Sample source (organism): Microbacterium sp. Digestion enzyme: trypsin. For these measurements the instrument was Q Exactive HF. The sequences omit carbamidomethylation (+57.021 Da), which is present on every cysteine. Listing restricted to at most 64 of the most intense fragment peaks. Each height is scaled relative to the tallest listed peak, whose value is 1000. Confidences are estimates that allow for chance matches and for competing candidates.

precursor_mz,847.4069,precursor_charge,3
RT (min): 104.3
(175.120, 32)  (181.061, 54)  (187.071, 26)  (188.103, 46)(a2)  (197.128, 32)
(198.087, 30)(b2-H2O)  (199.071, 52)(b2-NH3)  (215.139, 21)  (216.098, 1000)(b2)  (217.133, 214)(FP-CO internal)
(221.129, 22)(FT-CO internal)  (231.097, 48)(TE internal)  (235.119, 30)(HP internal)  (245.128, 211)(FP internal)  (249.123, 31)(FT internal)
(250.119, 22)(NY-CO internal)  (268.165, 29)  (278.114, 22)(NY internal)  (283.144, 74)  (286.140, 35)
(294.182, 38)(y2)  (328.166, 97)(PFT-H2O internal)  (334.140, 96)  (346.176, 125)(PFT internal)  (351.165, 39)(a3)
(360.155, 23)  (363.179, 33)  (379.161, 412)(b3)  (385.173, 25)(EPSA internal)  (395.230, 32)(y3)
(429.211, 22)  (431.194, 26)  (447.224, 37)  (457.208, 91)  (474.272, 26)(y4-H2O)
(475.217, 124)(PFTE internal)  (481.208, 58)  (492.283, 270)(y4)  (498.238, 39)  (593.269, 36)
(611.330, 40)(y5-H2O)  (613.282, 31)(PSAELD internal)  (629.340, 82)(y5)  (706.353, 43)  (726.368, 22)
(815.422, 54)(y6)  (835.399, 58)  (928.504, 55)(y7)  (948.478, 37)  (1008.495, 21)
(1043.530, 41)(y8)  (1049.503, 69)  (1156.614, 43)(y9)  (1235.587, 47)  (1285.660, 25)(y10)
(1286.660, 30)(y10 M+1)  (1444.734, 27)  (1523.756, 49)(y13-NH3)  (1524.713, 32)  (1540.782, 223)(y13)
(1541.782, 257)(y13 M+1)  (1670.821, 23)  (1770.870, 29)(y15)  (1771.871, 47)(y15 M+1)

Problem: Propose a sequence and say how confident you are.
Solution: TNYFPFTEPSAELDLWHPTFK, probability 99%
Probable co-eluting peptide: EGVVTVEESQTFGTELELTEGMR, charge 3, m/z 847.74; its peaks: 175.120 -> y1; 187.071 -> b2; 286.140 -> b3; 363.179 -> y3; 593.269 -> y5; 706.353 -> y6; 835.399 -> y7; 948.478 -> y8; 1235.587 -> y11